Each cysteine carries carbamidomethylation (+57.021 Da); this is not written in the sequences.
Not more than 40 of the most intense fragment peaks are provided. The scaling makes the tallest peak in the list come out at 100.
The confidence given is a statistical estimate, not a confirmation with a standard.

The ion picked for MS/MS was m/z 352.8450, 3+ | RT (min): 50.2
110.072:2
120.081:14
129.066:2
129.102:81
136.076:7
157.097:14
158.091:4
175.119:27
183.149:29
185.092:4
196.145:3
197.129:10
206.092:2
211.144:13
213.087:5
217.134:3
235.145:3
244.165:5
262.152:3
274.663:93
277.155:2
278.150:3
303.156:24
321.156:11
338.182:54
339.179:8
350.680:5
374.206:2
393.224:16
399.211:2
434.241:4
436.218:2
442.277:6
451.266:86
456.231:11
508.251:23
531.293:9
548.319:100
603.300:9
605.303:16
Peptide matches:
- QIDPFGHSR (90%)
Elemental formula: C46H69N15O14; Calculated monoisotopic mass: 1055.5148 Da; Error: -1.6 ppm; Share of listed intensity explained: 11%; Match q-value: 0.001; Source protein: alpha-mannosidase (DPMN_035724, A0A9D4M9P2); Residues: 487-495; Observed mass: 1055.513 Da
Interpreted peaks:
110.072:2 "imm H"
120.081:14 "imm F"
129.066:2 "unknown"
129.102:81 "unknown"
136.076:7 "unknown"
157.097:14 "unknown"
158.091:4 "y1-NH3"
175.119:27 "y1"
183.149:29 "unknown"
185.092:4 "unknown"
196.145:3 "unknown"
197.129:10 "unknown"
206.092:2 "unknown"
211.144:13 "unknown"
213.087:5 "unknown"
217.134:3 "unknown"
235.145:3 "unknown"
244.165:5 "unknown"
262.152:3 "y2"
274.663:93 "unknown"
277.155:2 "unknown"
278.150:3 "unknown"
303.156:24 "unknown"
321.156:11 "unknown"
338.182:54 "unknown"
339.179:8 "unknown"
350.680:5 "y6++"
374.206:2 "unknown"
393.224:16 "unknown"
399.211:2 "y3"
434.241:4 "unknown"
436.218:2 "b4-H2O"
442.277:6 "unknown"
451.266:86 "unknown"
456.231:11 "y4"
508.251:23 "unknown"
531.293:9 "unknown"
548.319:100 "unknown"
603.300:9 "y5"
605.303:16 "unknown"

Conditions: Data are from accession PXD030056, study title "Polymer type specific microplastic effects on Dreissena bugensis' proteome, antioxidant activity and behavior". The sample was taken from Dreissena rostriformis bugensis. Experimental condition: material: digestive gland. For digestion, trypsin was used. MS used: Q Exactive HF-X.